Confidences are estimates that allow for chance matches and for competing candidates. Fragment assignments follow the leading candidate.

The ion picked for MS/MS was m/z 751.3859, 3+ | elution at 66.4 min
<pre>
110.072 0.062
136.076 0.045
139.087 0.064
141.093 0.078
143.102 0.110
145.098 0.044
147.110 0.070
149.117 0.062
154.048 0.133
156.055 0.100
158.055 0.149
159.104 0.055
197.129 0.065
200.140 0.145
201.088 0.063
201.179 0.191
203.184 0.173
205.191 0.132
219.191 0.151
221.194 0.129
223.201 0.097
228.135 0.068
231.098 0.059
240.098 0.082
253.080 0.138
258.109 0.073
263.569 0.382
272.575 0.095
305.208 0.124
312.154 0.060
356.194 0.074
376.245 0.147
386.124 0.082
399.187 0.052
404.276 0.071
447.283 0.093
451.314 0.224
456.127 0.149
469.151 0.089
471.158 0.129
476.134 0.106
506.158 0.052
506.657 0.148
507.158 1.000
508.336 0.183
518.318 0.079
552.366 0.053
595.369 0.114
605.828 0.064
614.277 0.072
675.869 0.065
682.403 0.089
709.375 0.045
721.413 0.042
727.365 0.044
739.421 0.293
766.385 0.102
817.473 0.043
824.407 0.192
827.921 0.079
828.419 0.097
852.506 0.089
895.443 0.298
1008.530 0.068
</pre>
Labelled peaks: 451.314 [y1 +K[+304.2054]]; 508.336 [y2 +G]; 595.369 [y3 +S]; 682.403 [y4 +S]; 739.421 [y5 +G]; 852.506 [y6 +L]; 605.828 [y9^2 +TEQ]; 228.135 [b2 +NL]; 356.194 [b3 +Q]; 614.277 [b5 +EE]; 727.365 [b6 +I]; 721.413 [y5-18]; 200.140 [a2]
Possible peptides:
1. NLQEEISDLTEQLGSSGK[+304.2054] [confident, 99%]
Mods: an iTRAQ 8-plex tag on K18 | Chemical formula: C87[13C]7H158N25[15N]O37 | Calculated mass: 2251.1486 Da | Bonds covered: 11 of 17 | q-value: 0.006 | Measured neutral mass: 2251.136 Da

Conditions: The sample derives from Sus scrofa domesticus. Recorded for this sample: run type: fraction series; strain: Duroc x Landrace x Large White crossbred; material: longissimus dorsi skeletal muscle; multiplexed diets: control (1.31% lysine), lysine deficiency (0.83% lysine), lysine rescue, pooled reference; fraction: 10. Protease used: trypsin. The instrument in this experiment was Orbitrap Fusion; ions were fragmented by HCD.